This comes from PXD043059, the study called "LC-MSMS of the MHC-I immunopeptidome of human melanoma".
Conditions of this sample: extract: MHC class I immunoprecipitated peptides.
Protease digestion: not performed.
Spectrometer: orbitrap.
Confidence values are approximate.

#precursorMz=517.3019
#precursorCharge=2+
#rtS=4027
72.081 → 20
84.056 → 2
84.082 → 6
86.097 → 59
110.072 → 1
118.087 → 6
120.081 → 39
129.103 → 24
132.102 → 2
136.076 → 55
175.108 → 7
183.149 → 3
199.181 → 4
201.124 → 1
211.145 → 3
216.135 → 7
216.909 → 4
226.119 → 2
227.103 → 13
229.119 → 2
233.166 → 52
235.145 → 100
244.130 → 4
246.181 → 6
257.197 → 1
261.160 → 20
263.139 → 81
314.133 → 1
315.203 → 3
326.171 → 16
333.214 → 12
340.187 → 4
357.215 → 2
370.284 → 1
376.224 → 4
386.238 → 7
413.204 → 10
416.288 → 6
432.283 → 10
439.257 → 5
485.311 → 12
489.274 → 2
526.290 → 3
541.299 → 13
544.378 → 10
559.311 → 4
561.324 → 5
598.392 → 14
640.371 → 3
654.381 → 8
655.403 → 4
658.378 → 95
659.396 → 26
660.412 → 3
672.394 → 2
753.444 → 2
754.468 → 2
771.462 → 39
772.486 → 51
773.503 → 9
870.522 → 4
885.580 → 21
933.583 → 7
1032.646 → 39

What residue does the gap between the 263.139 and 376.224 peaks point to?
The step is 113.085; leucine or isoleucine (L/I) has residue mass 113.084 and matches it.

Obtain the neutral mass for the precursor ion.
Multiplying (m/z − 1.00728) by 2 gives a neutral mass of 1032.589 Da.

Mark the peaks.
y1 +V at 118.09, y2 +K at 246.18, y3 +S at 333.21, y4 +V at 432.28, y5 +E at 561.32, y6 +P at 658.38, y7 +L at 771.46, y7^2 at 386.24, y8 +V at 870.52, b2 +YV at 263.14, b3 +L at 376.22, y3-H2O at 315.20, y6-H2O at 640.37, y7-H2O at 753.44, a2 at 235.15, internal LP-CO at 183.15, internal EV-CO at 201.12, internal LP at 211.15, internal SK at 216.14, internal PE at 227.10, internal EV at 229.12, internal PEV at 326.17, internal LPE at 340.19, internal PEVS at 413.20, internal VLPE at 439.26, internal PEVSK at 541.30, imm. V at 72.08, imm. K-NH3 at 84.08, imm. L/I at 86.10, imm. Y at 136.08

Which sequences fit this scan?
YVLPEVSKV
Est. probability: 99%

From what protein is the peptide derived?
Translation initiation factor eIF2B subunit delta (EIF2B4, Q9UI10), residues 393 to 401.

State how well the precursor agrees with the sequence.
The error is +3.6 ppm, given a calculated m/z of 517.3001.

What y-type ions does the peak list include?
y1, y2, y3, y4, y5, y6, y7 and y8.

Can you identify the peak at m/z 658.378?
The m/z 658.378 peak is y6, meaning the last 6 residues (PEVSKV), charge 1+.